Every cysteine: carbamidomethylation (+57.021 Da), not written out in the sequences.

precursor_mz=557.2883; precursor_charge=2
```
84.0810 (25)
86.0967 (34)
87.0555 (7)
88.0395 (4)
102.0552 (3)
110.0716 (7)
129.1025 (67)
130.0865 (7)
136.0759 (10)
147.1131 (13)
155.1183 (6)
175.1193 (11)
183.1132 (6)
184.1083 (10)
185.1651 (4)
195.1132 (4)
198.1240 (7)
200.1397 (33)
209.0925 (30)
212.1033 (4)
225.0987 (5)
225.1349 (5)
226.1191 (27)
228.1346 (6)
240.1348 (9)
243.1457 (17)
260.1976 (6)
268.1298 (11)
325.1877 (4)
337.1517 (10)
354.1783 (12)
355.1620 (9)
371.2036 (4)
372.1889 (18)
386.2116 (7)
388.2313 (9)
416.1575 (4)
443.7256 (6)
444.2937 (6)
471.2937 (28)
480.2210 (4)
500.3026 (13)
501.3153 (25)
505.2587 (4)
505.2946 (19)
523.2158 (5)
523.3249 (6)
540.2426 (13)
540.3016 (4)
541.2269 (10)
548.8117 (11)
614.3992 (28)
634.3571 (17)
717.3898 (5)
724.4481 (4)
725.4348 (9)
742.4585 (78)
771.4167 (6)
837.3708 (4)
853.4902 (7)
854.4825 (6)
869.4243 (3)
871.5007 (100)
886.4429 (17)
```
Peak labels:
  147.1131 y1 +K
  260.1976 y2 +L
  471.2937 y4 +PN
  634.3571 y5 +Y
  771.4167 y6 +H
  386.2116 y6^2+
  886.4429 y7 +N[+0.9840]
  443.7256 y7^2+
  228.1346 b2 +NL
  480.2210 b4 +N[+0.9840]H
  129.1025 y1-18
  130.0865 y1-17
  869.4243 y7-17
  87.0555 a1
  200.1397 a2
  325.1877 internal PNL
  416.1575 internal N[+0.9840]HY
  84.0810 imm. K-17
  86.0967 imm. L/I
  110.0716 imm. H
  136.0759 imm. Y
Assignment: NLN[+0.9840]HYPNLK
How sure: near certain, 99%
Mods: deamidation on N3
Precursor error: +0.5 ppm
Intensity explained: 35%
Measured neutral mass: 1112.562 Da
Order taken from the database: N1-L2, P6-N7

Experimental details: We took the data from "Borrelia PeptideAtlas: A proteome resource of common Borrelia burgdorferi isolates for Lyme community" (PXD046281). In terms of species, the sample is from Borreliella burgdorferi. Sample conditions: run type: fraction series; strain: B31-5A4; extract: total proteome, high pH reversed-phase fractionation; fraction: fraction 14.